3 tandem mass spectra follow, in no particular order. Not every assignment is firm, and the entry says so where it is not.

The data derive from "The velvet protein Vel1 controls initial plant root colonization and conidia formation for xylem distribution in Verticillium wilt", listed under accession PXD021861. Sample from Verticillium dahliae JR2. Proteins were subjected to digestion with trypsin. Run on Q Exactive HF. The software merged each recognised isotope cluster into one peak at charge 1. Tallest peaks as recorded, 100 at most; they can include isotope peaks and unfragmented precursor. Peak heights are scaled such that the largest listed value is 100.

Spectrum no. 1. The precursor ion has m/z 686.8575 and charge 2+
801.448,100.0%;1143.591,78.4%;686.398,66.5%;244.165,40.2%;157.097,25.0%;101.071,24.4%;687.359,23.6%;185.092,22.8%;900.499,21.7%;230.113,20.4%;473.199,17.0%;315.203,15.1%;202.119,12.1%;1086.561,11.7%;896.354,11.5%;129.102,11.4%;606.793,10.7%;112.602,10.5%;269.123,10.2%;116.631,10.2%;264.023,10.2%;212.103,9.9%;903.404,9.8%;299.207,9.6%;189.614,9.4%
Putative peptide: [+57.0215]-ATGGEVGASSALAPK, possible, 40%; another sequence or form, possible, 60%
Peaks accounted for: 101.071 -> a1, 129.102 -> y1-H2O, 157.097 -> int. VG, 202.119 -> a2, 212.103 -> b2-H2O, 230.113 -> b2, 244.165 -> y2, 269.123 -> b3-H2O, 315.203 -> y3, 473.199 -> b5, 801.448 -> y9, 1143.591 -> y13

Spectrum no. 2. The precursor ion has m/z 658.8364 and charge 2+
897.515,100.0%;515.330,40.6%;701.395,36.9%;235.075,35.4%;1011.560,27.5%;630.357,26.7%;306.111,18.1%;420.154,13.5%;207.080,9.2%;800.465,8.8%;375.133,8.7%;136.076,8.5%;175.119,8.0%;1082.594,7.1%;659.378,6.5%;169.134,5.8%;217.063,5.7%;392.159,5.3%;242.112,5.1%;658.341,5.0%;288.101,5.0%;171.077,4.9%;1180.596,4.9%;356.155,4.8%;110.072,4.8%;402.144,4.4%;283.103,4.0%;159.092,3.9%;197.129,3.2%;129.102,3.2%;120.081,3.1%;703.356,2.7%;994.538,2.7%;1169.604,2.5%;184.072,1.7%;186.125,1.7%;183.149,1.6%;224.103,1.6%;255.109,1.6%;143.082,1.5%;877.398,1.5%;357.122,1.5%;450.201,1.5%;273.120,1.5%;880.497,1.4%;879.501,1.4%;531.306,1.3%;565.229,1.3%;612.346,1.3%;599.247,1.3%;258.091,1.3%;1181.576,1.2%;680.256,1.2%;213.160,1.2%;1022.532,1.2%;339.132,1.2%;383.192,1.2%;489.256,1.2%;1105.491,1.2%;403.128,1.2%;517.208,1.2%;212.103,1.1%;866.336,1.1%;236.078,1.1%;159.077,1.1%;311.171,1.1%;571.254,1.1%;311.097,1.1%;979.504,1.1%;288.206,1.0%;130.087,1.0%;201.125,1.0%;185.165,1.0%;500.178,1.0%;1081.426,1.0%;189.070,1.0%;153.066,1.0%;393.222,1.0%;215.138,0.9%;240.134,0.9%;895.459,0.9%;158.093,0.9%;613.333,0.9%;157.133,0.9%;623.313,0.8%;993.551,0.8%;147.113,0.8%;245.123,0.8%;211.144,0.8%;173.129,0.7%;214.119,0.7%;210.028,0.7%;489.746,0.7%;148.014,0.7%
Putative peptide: M[+15.9949]SANPVAN[+0.9840]GGLLR, confident, 99%
Peaks accounted for: 158.093 -> y1-NH3, 159.077 -> int. SA, 169.134 -> int. PV-CO, 171.077 -> b2-CH4SO, 175.119 -> y1, 197.129 -> int. PV, 207.080 -> a2, 212.103 -> int. NP, 217.063 -> b2-H2O, 235.075 -> b2, 236.078 -> b2 M+1, 242.112 -> b3-CH4SO, 255.109 -> int. SAN-H2O, 273.120 -> int. SAN, 288.101 -> b3-H2O, 288.206 -> y2, 306.111 -> b3, 311.171 -> int. NPV, 356.155 -> b4-CH4SO, 383.192 -> int. PVAN[+0.9840], 392.159 -> a4, 402.144 -> b4-H2O, 403.128 -> b4-NH3, 420.154 -> b4, 500.178 -> b5-NH3, 515.330 -> y5, 517.208 -> b5, 599.247 -> b6-NH3, 613.333 -> y6-NH3, 623.313 -> b7-CH4SO, 630.357 -> y6, 701.395 -> y7, 800.465 -> y8, 880.497 -> y9-NH3, 897.515 -> y9, 994.538 -> y10-NH3, 1011.560 -> y10, 1082.594 -> y11

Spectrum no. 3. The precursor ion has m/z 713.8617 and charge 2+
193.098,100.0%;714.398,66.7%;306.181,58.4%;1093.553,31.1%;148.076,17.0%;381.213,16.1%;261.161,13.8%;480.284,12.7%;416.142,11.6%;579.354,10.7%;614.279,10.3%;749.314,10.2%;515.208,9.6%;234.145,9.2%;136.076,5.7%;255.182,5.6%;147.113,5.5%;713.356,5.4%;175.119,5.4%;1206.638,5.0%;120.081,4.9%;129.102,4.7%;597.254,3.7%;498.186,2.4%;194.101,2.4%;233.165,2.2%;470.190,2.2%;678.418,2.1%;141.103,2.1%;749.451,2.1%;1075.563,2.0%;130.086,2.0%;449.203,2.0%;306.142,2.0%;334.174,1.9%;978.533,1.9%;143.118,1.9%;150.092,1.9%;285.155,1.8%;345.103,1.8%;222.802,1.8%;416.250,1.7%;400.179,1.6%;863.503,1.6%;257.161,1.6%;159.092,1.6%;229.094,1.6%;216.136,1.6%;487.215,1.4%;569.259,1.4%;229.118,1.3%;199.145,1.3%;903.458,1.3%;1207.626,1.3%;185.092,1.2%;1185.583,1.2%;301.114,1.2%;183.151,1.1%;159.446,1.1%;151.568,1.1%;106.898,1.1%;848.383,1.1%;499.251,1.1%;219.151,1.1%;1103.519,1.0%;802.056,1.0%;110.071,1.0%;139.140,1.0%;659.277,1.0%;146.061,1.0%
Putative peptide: [+57.0215]-YIDDNAVVVFSK, probable, 90%
Peaks accounted for: 120.081 -> immonium F, 129.102 -> y1-H2O, 130.086 -> y1-NH3, 136.076 -> immonium Y, 147.113 -> y1, 193.098 -> a1, 194.101 -> a1 M+1, 199.145 -> int. VV, 216.136 -> y2-H2O, 229.118 -> int. ID, 234.145 -> y2, 285.155 -> int. NAV, 301.114 -> int. DNA, 306.181 -> a2, 334.174 -> b2, 345.103 -> int. DDN, 381.213 -> y3, 416.142 -> int. DDNA, 449.203 -> b3, 480.284 -> y4, 579.354 -> y5, 678.418 -> y6, 749.314 -> b6, 749.451 -> y7, 848.383 -> b7, 863.503 -> y8, 978.533 -> y9, 1075.563 -> y10-H2O, 1093.553 -> y10, 1206.638 -> y11